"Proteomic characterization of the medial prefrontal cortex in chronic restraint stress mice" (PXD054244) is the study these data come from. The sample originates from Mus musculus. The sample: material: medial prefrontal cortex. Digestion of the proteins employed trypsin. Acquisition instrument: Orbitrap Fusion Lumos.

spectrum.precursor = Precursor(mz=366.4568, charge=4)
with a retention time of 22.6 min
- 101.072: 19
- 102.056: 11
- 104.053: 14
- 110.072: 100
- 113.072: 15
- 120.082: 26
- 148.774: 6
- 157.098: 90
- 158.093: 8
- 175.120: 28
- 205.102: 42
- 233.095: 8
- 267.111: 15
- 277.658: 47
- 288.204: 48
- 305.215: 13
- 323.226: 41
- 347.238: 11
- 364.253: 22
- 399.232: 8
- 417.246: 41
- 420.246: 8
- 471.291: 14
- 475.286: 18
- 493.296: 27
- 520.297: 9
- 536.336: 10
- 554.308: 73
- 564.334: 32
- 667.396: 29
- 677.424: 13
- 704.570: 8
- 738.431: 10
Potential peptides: {"[TMTpro]-TMSTALHELR": 0.95}
Mass error: +3.2 ppm
Intensity explained: 52%
Bonds covered: 7 of 9
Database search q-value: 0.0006
Protein match: SLIT-ROBO Rho GTPase-activating protein 3 (Srgap3, Q812A2)
Protein positions: 967-976
Neutral mass: 1461.798 Da
Order taken from the database: T1-S3
Peak annotations:
* 102.06 = Imm-E
* 104.05 = Imm-M
* 110.07 = Imm-H
* 158.09 = y1-NH3
* 175.12 = y1
* 267.11 = internal HE
* 277.66 = y4 2+
* 288.20 = y2
* 305.22 = whole tag
* 399.23 = y3-H2O
* 417.25 = y3
* 420.25 = y7 2+
* 554.31 = y4
* 667.40 = y5
* 738.43 = y6